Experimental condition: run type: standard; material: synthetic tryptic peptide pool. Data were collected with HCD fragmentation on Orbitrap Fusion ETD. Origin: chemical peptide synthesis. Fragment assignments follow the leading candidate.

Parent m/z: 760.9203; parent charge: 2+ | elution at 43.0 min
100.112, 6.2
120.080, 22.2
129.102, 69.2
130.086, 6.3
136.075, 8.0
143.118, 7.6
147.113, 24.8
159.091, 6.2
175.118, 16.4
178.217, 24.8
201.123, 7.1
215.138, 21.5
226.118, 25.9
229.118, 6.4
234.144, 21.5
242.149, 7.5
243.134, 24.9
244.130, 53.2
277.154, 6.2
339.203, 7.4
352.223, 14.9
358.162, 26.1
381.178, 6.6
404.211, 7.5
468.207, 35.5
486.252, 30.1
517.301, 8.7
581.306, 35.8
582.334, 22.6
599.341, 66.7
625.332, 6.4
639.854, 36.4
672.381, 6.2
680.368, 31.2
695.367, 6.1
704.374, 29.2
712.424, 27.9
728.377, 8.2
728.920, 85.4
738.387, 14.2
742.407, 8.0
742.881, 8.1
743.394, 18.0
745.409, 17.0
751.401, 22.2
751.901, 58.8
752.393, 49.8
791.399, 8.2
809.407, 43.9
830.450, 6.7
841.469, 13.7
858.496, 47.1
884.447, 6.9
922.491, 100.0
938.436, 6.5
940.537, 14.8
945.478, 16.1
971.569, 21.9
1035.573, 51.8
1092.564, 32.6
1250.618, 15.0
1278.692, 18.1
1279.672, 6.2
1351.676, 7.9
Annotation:
147.113	y1
234.144	y2
381.178	y3
468.207	y4
581.306	y5
680.368	y6
809.407	y7
922.491	y8
1035.573	y9
582.334	y10^2
1278.692	y11
639.854	y11^2
704.374	y12^2
243.134	b2
358.162	b3
486.252	b4
599.341	b5
712.424	b6
841.469	b7
940.537	b8
129.102	y1-18
130.086	y1-17
404.211	y4-64
517.301	y5-64
745.409	y7-64
791.399	y7-18
858.496	y8-64
971.569	y9-64
672.381	y12-64^2
695.367	y12-18^2
215.138	a2
728.920	prec-64^2
751.901	prec-18^2
752.393	prec-17^2
201.123	internal LS
229.118	internal EV
244.130	internal DK
Rank 1: IEDKILEVLSM(+15.99)SK
How sure: 99%
Runners-up: nothing close
Theoretical neutral mass: 1519.8167 Da
Mass error: +6.1 ppm
Share of listed intensity explained: 77%
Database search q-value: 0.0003
Neutral mass: 1519.826 Da
Specificity: one end was not made by the enzyme